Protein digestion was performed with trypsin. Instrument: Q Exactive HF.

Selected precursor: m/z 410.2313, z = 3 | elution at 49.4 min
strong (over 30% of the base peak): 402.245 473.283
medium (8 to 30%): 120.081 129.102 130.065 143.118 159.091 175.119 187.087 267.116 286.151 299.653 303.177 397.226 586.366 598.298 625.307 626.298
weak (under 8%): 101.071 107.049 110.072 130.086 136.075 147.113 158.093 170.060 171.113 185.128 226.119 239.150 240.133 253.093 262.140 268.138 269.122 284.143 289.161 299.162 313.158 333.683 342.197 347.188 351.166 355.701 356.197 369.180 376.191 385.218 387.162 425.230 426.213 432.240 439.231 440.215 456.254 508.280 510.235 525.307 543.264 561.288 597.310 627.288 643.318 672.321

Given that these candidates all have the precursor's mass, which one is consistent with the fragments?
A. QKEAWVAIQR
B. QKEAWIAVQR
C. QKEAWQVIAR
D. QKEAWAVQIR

Result: B, QKEAWIAVQR.

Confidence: 0.99
Annotated peaks: 175.12 y1+; 303.18 y2+; 402.25 y3+; 473.28 y4+; 586.37 y5+; 643.32 b5+; 158.09 y1-NH3+; 286.15 y2-NH3+; 385.22 y3-NH3+; 456.25 y4-NH3+; 239.15 b2-H2O+; 240.13 b2-NH3+; 120.08 b2-H2O++; 369.18 b3-NH3+; 439.23 b4-H2O+; 440.22 b4-NH3+; 625.31 b5-H2O+; 626.30 b5-NH3+; 313.16 b5-H2O++; 101.07 a1+; 143.12 AV-CO internal; 171.11 AV internal; 185.13 IA internal; 159.09 imm W